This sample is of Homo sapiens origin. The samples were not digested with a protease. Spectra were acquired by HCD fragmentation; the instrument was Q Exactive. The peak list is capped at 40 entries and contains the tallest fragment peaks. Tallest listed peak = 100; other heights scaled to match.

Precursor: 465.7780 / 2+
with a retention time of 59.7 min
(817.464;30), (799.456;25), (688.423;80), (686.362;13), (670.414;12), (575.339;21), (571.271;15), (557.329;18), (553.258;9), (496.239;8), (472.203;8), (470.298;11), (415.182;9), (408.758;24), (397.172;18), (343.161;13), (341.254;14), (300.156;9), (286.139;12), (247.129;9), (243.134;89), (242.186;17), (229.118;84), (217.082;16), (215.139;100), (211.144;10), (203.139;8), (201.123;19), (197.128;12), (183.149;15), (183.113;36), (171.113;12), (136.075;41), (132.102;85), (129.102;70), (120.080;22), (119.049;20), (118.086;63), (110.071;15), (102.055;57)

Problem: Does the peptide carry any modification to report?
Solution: No, there is none to report.

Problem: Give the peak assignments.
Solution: 132.102 [y1 +I], 247.129 [y2 +D], 575.339 [y5 +KLS], 688.423 [y6 +I], 817.464 [y7 +E], 243.134 [b2 +IE], 799.456 [b7], 229.118 [y2-H2O], 557.329 [y5-H2O], 670.414 [y6-H2O], 215.139 [a2], 183.113 [int. LS-H2O], 201.123 [int. LS], 242.186 [int. IK], 102.055 [imm. E]

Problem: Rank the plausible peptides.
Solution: {"IEIKLSDI": 0.90}